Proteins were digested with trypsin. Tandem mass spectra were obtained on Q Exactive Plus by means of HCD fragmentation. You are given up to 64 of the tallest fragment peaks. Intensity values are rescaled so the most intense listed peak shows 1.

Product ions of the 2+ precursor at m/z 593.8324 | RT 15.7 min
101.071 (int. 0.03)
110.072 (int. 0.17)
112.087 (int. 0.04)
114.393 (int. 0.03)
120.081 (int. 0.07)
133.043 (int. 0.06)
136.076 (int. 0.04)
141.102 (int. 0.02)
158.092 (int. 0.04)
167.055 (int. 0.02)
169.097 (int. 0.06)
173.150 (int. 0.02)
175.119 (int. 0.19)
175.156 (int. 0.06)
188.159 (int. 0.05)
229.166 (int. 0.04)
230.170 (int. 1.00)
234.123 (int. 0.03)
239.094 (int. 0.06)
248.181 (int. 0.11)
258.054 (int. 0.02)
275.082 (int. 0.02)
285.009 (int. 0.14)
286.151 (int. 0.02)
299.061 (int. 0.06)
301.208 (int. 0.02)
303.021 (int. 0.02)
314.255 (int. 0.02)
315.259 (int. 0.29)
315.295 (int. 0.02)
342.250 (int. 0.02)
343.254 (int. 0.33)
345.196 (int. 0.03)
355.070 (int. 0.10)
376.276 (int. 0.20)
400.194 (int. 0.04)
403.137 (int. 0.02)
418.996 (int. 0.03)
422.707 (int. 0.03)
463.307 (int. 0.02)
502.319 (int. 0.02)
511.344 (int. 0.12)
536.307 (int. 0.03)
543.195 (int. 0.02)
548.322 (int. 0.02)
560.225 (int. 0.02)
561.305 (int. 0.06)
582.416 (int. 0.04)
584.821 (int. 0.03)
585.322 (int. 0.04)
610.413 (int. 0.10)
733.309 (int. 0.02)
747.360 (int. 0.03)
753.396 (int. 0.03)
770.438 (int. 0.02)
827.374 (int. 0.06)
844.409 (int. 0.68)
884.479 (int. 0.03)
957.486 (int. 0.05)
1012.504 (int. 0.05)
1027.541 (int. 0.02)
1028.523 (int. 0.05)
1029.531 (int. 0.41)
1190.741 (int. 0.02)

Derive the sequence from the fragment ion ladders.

The precursor at m/z 593.8324, charge 2+, has a neutral mass of 1185.650 Da.

y ladder as read from the C-terminus, with water plus a proton (19.018) as the base:
y1 175.119: +156.101 = R
y ion 747.360: +572.241 = a gap (residues unknown)
y ion 844.409: +97.049 = P
From the last y ion up to MH+: 342.25 = L/I with the terminal +229.16

b series, read from the N-terminus, beginning at a proton (1.007):
b1 343.254: +342.247 = L/I with the terminal +229.16
b3 511.344: +168.090 = a gap that may be A + P (this step gives no order)
b4 610.413: +99.069 = V
b5 770.438: +160.025 = C(+57.02)
b6 884.479: +114.041 = N
Subtracting water and the last b ion from MH+: 284.17 = a gap that may be Q + R (this step gives no order)

Joining the ladders at b 511.344 and y 747.360: 71.04 = A
Joining the ladders at b 884.479 and y 175.119: 128.07 = Q

The spectrum is assigned to (tmt)-LPAVC(cam)NQR, calculated mass 1185.649 Da. The steps do not tell L from I, so the letters chosen there are not shown by the ladders.

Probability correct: 0.99
Matched peaks: 101.071 (imm(Q)), 112.087 (imm(R-NH3)), 133.043 (imm(C(cam))), 158.092 (y1-NH3), 175.119 (y1), 230.170 (tag ion), 286.151 (y2-NH3), 315.259 (a1), 343.254 (b1), 400.194 (y3-NH3), 403.137 (internal-C(cam)NQ), 422.707 (y7^2), 511.344 (b3), 560.225 (y4-NH3), 582.416 (a4), 584.821 (p-H2O^2), 585.322 (p-NH3^2), 610.413 (b4), 747.360 (y6), 770.438 (b5), 827.374 (y7-NH3), 844.409 (y7), 884.479 (b6)